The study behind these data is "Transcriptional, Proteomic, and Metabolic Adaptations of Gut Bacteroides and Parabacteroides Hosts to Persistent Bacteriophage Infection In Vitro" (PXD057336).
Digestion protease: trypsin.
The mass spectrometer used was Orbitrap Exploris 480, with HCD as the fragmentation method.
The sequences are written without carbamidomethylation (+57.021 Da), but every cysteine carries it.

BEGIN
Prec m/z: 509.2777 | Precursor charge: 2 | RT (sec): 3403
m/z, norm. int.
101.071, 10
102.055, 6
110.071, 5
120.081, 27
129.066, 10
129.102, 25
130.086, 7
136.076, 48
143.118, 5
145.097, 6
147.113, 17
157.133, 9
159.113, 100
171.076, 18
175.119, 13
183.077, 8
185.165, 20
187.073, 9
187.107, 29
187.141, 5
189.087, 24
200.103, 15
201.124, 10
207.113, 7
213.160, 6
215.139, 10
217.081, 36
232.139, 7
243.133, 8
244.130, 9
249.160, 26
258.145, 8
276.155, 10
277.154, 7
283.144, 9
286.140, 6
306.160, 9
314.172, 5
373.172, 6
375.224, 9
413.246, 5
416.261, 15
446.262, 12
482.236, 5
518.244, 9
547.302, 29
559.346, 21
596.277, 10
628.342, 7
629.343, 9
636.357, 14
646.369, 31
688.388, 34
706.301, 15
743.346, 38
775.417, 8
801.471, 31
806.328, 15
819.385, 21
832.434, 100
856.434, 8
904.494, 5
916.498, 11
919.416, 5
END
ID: TDIELAVEK
Confidence: 99%
Lower-ranked matches: none
Bond coverage: 8 of 8; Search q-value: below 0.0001; Residues the ladder does not order: none
Peak labels: [(102.06, "Imm-E"), (129.10, "y1-H2O"), (130.09, "y1-NH3"), (147.11, "y1"), (189.09, "a2"), (217.08, "b2"), (258.15, "y2-H2O"), (276.16, "y2"), (314.17, "int(ELA)"), (375.22, "y3"), (446.26, "y4"), (559.35, "y5"), (688.39, "y6"), (801.47, "y7"), (916.50, "y8")]